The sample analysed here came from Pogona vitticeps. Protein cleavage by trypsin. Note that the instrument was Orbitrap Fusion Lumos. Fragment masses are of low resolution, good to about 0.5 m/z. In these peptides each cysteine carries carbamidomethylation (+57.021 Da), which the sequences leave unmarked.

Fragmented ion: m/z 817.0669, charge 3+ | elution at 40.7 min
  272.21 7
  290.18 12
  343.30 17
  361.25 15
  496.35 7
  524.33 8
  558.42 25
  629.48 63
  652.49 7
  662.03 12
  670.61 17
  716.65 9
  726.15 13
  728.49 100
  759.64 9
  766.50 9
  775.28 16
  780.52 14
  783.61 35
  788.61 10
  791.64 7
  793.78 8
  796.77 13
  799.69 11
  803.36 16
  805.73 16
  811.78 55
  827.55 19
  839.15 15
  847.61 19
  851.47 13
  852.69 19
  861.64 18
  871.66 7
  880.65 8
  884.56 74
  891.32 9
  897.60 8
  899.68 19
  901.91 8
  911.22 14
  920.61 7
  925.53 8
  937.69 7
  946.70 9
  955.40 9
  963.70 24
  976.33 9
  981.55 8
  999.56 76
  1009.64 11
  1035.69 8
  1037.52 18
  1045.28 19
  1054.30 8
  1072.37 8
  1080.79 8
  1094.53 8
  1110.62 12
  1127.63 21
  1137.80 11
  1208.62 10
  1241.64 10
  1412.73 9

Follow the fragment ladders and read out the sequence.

Taking the precursor at m/z 817.0669 with its charge of 3+, we get a neutral mass of 2448.179 Da.

y series, C-terminal residue first, counted from water plus a proton (19.018):
y ion 343.30: +324.28 = a gap, left open
y ion 558.42: +215.12 = a gap, perhaps K/Q + S, or N + T
y ion 629.48: +71.06 = A
y ion 728.49: +99.01 = V
y ion 827.55: +99.06 = V
y ion 884.56: +57.01 = G
y ion 999.56: +115.00 = D
y ion 1127.63: +128.07 = K/Q
y ion 1241.64: +114.01 = N
y ion 1412.73: +171.09 = a gap, perhaps G + N
From the final y ion to the full peptide (MH+): 1036.46 = a gap, left open

b ladder from the N-terminus, baseline proton = 1.007:
b ion 290.18: +289.17 = a gap, perhaps C(+57.02) + E
b ion 361.25: +71.07 = A
b ion 524.33: +163.08 = Y
b ion 652.49: +128.16 = K/Q
b ion 780.52: +128.03 = K/Q
b ion 851.47: +70.95 = A
b ion 1037.52: +186.05 = W
b ion 1094.53: +57.01 = G
b ion 1208.62: +114.09 = N

Together the steps give [289.17]AY(K/Q)(K/Q)AWGNN(K/Q)DGVVA[215.12][324.28], with each open stretch written as its mass.

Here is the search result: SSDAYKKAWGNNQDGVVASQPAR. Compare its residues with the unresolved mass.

- SSD: calculated 289.091, observed 289.17
- SQ: calculated 215.091, observed 215.12
- PAR: calculated 324.191, observed 324.28
Whole peptide: calculated 2448.178 Da, measured 2448.179.

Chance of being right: 99%
Ion assignments: b(3)-H2O 272.21 | b(3) 290.18 | y(3) 343.30 | b(4) 361.25 | a(5) 496.35 | b(5) 524.33 | y(5) 558.42 | y(6) 629.48 | b(6) 652.49 | b(12)²⁺ 662.03 | b(13)²⁺ 726.15 | y(7) 728.49 | b(7) 780.52 | b(14)²⁺ 783.61 | y(8) 827.55 | b(8) 851.47 | b(16)-H2O²⁺ 852.69 | b(16)²⁺ 861.64 | y(9) 884.56 | y(17)²⁺ 899.68 | b(17)²⁺ 911.22 | b(18)-H2O²⁺ 937.69 | b(18)²⁺ 946.70 | y(18)²⁺ 963.70 | y(10) 999.56 | b(9) 1037.52 | y(19)²⁺ or b(20)-H2O²⁺ 1045.28 | b(20)²⁺ 1054.30 | y(20)²⁺ 1080.79 | b(10) 1094.53 | y(11)-NH3 1110.62 | y(11) 1127.63 | b(11) 1208.62 | y(12) 1241.64 | y(14) 1412.73